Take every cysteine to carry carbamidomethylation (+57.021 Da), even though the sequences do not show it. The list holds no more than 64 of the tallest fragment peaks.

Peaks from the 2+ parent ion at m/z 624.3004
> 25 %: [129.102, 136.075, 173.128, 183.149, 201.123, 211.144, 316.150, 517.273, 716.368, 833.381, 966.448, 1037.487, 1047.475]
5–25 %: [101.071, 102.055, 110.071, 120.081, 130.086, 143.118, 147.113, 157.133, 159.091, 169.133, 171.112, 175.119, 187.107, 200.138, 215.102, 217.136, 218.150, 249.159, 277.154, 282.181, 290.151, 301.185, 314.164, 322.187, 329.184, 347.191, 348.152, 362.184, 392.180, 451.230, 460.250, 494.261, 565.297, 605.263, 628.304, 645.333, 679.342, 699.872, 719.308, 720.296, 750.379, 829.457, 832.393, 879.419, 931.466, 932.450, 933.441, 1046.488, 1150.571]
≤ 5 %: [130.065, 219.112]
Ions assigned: y1 175.119, y2 322.187, y3 451.230, y6 720.296, y7 833.381, y8 932.450, y9 1047.475, b2 201.123, b3 316.150, y5-H2O 605.263, a2 173.128, immonium E 102.055, immonium F 120.081
Peptide matches:
1. TVDVLN[Ammonia-loss]GDEFR	70%
Precursor neutral mass: 1246.586 Da

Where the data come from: The sample analysed here came from Segatella baroniae B14. Protein extraction, SDS-PAGE, in-gel tryptic digest, STAGE tips; nano-LC (C18, 110 min gradient) on Q Exactive HF-X, label-free quantification with MaxQuant. Experimental condition: strain: B14; material: cells; medium: M2-B. Digest: trypsin. Method used for fragmentation: HCD.